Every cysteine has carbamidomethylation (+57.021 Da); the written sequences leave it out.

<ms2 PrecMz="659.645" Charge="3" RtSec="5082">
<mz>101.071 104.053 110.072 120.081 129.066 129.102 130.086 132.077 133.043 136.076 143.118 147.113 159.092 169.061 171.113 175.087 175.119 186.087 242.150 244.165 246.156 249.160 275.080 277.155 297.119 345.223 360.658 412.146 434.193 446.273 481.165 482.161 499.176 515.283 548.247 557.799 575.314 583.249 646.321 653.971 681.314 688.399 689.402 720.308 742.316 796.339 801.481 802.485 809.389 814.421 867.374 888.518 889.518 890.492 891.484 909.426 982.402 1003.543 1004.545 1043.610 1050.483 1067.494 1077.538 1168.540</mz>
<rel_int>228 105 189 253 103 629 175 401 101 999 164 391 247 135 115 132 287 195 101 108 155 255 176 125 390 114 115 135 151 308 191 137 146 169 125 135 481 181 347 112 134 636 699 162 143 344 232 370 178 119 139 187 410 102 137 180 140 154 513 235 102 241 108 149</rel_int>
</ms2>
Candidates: {"KGTDIMYTGTLDCW[Dioxidation]RK": "85%"}
Monoisotopic mass: 1975.9132 Da
Intensity explained: 31%
Backbone bonds with an ion: 8 of 15
Protein match: ADP/ATP translocase 2 (Slc25a5, P51881)
Position in protein: 245-260
Measured neutral mass: 1975.913 Da
Matched peaks:
- 136.076: Y immonium
- 129.102: y1-H2O
- 147.113: y1
- 646.321: b6
- 796.339: y5
- 159.092: W immonium
- 1067.494: y8
- 909.426: y6
- 809.389: b7
- 130.086: y1-NH3
- 515.283: b5
- 720.308: b13-NH3(2+)
- 1168.540: y9
- 681.314: y4
- 653.971: precursor-NH3(3+)
- 104.053: M immonium
- 133.043: C(cam) immonium

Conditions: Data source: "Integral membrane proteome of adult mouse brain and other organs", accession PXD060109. Organism of origin: Mus musculus. Conditions of this sample: genotype: wild type; material: kidney; extract: integral membrane fraction (carbonate-extracted); time: adult. For digestion, trypsin was used.